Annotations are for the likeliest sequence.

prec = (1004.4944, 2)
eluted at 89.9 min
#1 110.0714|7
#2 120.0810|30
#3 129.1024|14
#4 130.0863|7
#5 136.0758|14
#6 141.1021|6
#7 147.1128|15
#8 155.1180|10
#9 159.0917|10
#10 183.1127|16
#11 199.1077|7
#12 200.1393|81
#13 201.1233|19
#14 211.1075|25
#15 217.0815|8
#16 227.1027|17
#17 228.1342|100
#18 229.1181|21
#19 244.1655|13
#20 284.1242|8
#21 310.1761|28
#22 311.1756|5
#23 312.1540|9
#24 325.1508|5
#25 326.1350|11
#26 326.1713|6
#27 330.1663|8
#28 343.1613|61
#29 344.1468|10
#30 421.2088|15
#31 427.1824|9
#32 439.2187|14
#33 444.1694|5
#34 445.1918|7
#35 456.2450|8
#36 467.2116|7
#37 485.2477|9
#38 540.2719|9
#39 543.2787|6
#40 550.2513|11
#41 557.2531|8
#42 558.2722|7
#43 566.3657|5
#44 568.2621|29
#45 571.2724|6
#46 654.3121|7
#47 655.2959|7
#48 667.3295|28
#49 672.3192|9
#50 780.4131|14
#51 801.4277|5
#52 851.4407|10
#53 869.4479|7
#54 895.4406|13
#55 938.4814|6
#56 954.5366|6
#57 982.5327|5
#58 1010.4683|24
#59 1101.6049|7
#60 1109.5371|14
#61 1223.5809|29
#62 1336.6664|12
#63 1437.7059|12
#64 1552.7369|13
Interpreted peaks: 147.1128 (y1 +K), 310.1761 (y2 +Y), 439.2187 (y3 +E), 568.2621 (y4 +E), 667.3295 (y5 +V), 780.4131 (y6 +I), 895.4406 (y7 +D), 1010.4683 (y8 +D), 1109.5371 (y9 +V), 1223.5809 (y10 +N), 1336.6664 (y11 +L), 1437.7059 (y12 +T), 1552.7369 (y13 +D), 228.1342 (b2 +NL), 343.1613 (b3 +D), 456.2450 (b4 +L), 571.2724 (b5 +D), 672.3192 (b6 +T), 129.1024 (y1-H2O), 130.0863 (y1-NH3), 421.2088 (y3-H2O), 550.2513 (y4-H2O), 211.1075 (b2-NH3), 325.1508 (b3-H2O), 326.1350 (b3-NH3), 654.3121 (b6-H2O), 655.2959 (b6-NH3), 200.1393 (a2), 543.2787 (a5), 201.1233 (int(LD-CO)), 217.0815 (int(DT)), 229.1181 (int(LD)), 312.1540 (int(LDT-H2O)), 330.1663 (int(LDT)), 344.1468 (int(DLD)), 444.1694 (int(NVDD)), 445.1918 (int(DLDT)), 136.0758 (imm Y)
ID: NLDLDTLNVDDIVEEYK
Posterior probability: 0.99
Mods: none
Precursor error: +2.9 ppm
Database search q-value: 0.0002
Source protein: IP13307p (CG15415, Q4V527)
Protein positions: 14-30
Neutral mass: 2006.974 Da
Order not fixed by the main ion series: N1-L2

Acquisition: This sample is of Drosophila melanogaster origin. The peptides result from digestion with trypsin. Instrument: Q Exactive; fragmentation: HCD.